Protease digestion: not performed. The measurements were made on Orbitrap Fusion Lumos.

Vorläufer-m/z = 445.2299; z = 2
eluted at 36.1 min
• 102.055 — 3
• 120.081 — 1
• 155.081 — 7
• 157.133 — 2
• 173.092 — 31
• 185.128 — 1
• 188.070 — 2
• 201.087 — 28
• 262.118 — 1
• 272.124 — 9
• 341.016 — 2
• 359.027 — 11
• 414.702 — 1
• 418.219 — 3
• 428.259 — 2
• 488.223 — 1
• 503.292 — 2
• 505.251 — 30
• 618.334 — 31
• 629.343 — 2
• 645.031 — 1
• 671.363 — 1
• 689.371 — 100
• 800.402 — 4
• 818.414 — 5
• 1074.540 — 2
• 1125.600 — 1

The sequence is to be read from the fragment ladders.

Given a precursor m/z of 445.2299 and a charge of 2+, the neutral mass equals 888.445 Da.

y ladder, read from the C-terminal end, beginning with water plus a proton (19.018):
y2 262.118: +243.100 = possibly D + Q, or E + N, or G + W
y3 418.219: +156.101 = R
y4 505.251: +87.032 = S
y5 618.334: +113.083 = L/I
y6 689.371: +71.037 = A
y7 818.414: +129.043 = E
Last y ion to whole peptide (MH+): 71.04 = A

Reading the b ions from the N-terminus, with a proton (1.007) as the start:
b2 201.087: +200.080 = possibly A + E, or C + P
b3 272.124: +71.037 = A

That gives AEALSR{243.100}; these steps do not settle the rest. L is written for L/I.

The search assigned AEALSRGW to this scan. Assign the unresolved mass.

The gap of 243.100 is GW, calculated 243.101.
The peptide's calculated mass is 888.445 Da.

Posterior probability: 0.99
Assignments: y2 at 262.118, y3 at 418.219, y4 at 505.251, y5 at 618.334, y6 at 689.371, y7 at 818.414, b2 at 201.087, b3 at 272.124, y4-NH3 at 488.223, y6-H2O at 671.363, y7-H2O at 800.402, a2 at 173.092, int. AL-CO at 157.133, int. AL at 185.128, int. ALSR at 428.259, imm E at 102.055